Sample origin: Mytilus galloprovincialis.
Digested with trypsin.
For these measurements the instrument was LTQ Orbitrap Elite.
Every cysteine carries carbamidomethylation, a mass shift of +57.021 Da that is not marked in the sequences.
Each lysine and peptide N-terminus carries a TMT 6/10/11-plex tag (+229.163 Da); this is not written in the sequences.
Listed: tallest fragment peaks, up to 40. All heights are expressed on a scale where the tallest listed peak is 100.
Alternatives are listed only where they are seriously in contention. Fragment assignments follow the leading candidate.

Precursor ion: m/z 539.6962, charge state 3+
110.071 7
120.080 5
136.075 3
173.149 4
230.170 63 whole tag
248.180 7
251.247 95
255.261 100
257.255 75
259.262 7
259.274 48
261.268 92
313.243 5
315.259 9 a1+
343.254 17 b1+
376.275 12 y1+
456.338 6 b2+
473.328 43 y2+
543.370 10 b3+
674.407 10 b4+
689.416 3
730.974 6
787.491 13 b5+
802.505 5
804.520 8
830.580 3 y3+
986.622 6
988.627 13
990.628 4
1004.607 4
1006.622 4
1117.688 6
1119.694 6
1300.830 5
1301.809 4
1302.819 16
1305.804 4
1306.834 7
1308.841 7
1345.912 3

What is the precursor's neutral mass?
Using (m/z − 1.00728) × 3, the mass is 1616.067 Da.

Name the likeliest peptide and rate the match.
ILSMLKPK
Conf.: 99%